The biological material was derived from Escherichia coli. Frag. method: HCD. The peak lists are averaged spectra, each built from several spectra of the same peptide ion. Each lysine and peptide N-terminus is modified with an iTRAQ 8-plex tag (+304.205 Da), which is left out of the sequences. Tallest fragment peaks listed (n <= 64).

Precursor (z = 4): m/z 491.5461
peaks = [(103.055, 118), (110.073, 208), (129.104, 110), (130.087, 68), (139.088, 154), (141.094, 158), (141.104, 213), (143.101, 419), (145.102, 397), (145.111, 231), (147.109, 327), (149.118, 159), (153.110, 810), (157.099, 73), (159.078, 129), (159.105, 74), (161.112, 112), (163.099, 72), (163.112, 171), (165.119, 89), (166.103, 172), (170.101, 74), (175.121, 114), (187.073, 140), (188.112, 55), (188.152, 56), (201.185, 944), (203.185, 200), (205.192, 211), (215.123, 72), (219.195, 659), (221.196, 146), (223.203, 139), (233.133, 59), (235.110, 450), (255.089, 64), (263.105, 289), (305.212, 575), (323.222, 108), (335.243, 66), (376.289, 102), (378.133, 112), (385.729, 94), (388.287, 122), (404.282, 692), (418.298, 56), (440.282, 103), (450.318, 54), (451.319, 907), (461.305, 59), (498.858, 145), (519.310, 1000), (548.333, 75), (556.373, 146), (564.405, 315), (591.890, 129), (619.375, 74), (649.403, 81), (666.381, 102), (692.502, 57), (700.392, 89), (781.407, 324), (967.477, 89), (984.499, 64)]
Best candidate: VDFDADKLK
Match probability: 0.99
PTMs: only the fixed ones
Formula: C68[13C]21H147N20[15N]3O25
Calculated monoisotopic mass: 1962.1554 Da
Backbone bonds with an ion: 8 of 8
Source protein: Large ribosomal subunit protein uL1 (rplA, P0A7L0)
Position in protein: 178-186
Taxon: Escherichia coli
Stretches of unproven order: none
Identified fragments: 305.21 [intact tag]; 376.29 [a1]; 378.13 [DFD internal]; 404.28 [b1]; 451.32 [y1]; 498.86 [y3(2+)]; 519.31 [b2]; 556.37 [y4(2+)]; 564.41 [y2]; 591.89 [y5(2+)]; 619.38 [ADK internal]; 649.40 [y6(2+)]; 666.38 [b3]; 700.39 [b7(2+)]; 781.41 [b4]; 967.48 [b6]